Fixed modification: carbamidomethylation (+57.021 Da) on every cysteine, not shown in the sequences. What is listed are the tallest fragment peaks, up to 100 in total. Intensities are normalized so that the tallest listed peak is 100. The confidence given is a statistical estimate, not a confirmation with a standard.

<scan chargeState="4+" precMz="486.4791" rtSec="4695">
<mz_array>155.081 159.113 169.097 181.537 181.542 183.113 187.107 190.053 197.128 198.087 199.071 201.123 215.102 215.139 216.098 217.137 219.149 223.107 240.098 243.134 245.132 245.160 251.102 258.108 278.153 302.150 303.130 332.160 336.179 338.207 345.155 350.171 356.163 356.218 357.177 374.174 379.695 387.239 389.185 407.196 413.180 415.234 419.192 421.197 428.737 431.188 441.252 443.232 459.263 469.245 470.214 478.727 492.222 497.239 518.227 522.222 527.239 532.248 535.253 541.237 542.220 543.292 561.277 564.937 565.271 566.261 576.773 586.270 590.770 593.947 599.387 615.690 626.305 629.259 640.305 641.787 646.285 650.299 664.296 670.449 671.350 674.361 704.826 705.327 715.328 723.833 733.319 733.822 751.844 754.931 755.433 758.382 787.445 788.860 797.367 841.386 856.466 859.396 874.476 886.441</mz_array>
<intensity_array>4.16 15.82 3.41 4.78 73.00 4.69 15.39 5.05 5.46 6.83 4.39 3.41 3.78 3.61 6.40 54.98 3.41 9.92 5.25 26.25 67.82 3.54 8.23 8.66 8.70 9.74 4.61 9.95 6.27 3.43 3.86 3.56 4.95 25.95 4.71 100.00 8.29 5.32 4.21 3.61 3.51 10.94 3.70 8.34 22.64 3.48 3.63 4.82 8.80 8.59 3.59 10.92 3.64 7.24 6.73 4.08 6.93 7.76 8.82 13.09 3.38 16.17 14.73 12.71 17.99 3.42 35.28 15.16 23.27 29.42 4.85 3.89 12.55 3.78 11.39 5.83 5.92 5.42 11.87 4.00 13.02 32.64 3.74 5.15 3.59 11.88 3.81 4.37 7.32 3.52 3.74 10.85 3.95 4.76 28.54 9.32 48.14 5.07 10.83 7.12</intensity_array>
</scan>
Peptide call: YSVFFQSLAVVEQEMK, carrying a calcium ion in place of two protons (+37.947 Da) at an undetermined site [40%]
Fragment matches: 223.107: a2, 251.102: b2, 278.153: y2, 332.160: b3-H2O, 350.171: b3, 389.185: y3-H2O, 407.196: y3, 469.245: a4, 497.239: b4, 518.227: y4-NH3, 535.253: y4, 586.270: y10++, 641.787: y11-NH3++, 650.299: y11++, 723.833: y12++, 788.860: y13-NH3++, 797.367: y13++, 841.386: b7-H2O, 859.396: b7

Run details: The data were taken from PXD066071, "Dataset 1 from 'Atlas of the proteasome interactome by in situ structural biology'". The origin of the sample is Homo sapiens. Conditions of this sample: treatment: in situ SDA crosslinking with UV; fraction: SEC fraction 8. The protein sample was treated with trypsin for digestion. Mass spectrometer used: Orbitrap Eclipse.